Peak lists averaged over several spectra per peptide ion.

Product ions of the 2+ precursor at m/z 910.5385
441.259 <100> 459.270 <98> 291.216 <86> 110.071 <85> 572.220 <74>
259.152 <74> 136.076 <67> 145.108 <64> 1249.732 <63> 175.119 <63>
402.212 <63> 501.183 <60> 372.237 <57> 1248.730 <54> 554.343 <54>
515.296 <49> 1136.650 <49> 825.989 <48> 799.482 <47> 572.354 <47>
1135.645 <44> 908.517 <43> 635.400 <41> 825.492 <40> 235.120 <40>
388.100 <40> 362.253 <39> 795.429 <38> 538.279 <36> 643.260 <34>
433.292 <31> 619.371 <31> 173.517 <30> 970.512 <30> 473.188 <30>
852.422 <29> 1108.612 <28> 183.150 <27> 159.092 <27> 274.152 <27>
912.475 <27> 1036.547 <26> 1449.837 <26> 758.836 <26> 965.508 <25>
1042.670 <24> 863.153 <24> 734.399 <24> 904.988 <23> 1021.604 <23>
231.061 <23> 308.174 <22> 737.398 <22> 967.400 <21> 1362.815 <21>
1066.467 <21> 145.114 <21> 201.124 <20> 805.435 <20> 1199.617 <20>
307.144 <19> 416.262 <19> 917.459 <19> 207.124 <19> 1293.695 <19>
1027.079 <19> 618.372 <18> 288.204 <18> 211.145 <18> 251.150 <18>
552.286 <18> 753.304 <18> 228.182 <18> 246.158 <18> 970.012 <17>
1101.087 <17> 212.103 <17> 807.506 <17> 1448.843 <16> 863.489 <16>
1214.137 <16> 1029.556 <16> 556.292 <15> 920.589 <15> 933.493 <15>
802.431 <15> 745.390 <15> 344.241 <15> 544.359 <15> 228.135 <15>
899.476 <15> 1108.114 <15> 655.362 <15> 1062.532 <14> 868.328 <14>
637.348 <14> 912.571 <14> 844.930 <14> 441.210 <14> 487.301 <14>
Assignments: 175.119 y1+ +R; 288.204 y2+ +I; 635.400 y5+ +PHI; 795.429 y6+ +C(+57.02); 908.517 y7+ +I; 1021.604 y8+ +L; 1135.645 y9+ +N; 1248.730 y10+ +L; 1448.843 y12+ +SI; 259.152 b1+ +(+144.10)-N; 372.237 b2+ +L; 459.270 b3+ +S; 572.354 b4+ +I; 799.482 b6+ +LN; 912.571 b7+ +L; 618.372 y5-NH3+; 441.259 b3-H2O+; 554.343 b4-H2O+; 344.241 a2+; 544.359 a4+; 110.071 imm H; 145.108 intact tag; 1136.650 y9+ isotope; 1249.732 y10+ isotope; 1449.837 y12+ isotope
Match: (+144.10)-NLSILNLIC(+57.02)PHIIR (0.99)
Theoretical neutral mass: 1819.0624 Da; Explained intensity: 38%; Cleavages seen: 11 of 13

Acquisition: The material is from Plasmodium falciparum. MS/MS fragmentation: HCD.